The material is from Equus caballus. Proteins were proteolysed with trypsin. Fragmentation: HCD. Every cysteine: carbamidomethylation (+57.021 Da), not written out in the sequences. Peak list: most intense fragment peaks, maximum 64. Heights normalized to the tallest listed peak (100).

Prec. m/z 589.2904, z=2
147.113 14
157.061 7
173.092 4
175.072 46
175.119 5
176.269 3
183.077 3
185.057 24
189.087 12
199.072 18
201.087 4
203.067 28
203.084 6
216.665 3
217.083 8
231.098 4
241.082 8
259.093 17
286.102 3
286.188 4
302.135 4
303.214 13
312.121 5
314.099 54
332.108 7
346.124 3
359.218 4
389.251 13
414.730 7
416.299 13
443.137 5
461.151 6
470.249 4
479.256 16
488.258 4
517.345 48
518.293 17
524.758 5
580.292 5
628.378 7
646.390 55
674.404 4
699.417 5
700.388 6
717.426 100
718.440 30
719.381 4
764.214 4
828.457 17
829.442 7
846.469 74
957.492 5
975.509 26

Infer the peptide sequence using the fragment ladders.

The precursor m/z of 589.2904 at charge 2+ translates to a neutral mass of 1176.566 Da.

Stepping through the y ions from the C-terminus, beginning from water plus a proton (19.018):
y1 147.113: +128.095 = K
y2 303.214: +156.101 = R
y3 416.299: +113.085 = L/I
y4 517.345: +101.046 = T
y5 646.390: +129.045 = E
y6 717.426: +71.036 = A
y7 846.469: +129.043 = E
y8 975.509: +129.040 = E
Remainder from the last y ion to MH+: 202.06 = maybe A + M, or D + S; order not shown

b ions: N-terminus first, starting mass one proton (1.007):
b2 203.067: +202.060 = maybe A + M, or D + S; order not shown
b3 332.108: +129.041 = E
b4 461.151: +129.043 = E

Result: [202.060]EEAETLRK, incomplete where a mass is shown. Any L could be I.

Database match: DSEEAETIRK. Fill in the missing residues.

- DS: calculated 202.059, observed 202.060
The peptide's calculated mass is 1176.562 Da.

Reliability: 0.99
Peak annotations:
147.113 → y1
303.214 → y2
416.299 → y3
517.345 → y4
646.390 → y5
717.426 → y6
359.218 → y6++
846.469 → y7
975.509 → y8
488.258 → y8++
203.067 → b2
332.108 → b3
461.151 → b4
286.188 → y2-NH3
628.378 → y5-H2O
699.417 → y6-H2O
828.457 → y7-H2O
829.442 → y7-NH3
414.730 → y7-H2O++
957.492 → y8-H2O
479.256 → y8-H2O++
185.057 → b2-H2O
314.099 → b3-H2O
443.137 → b4-H2O
175.072 → a2
173.092 → internal EA-CO
183.077 → internal EA-H2O
189.087 → internal SE-CO
199.072 → internal SE-H2O
201.087 → internal EA
217.083 → internal SE
231.098 → internal ET
241.082 → internal EE-H2O
259.093 → internal EE
302.135 → internal AET
346.124 → internal SEE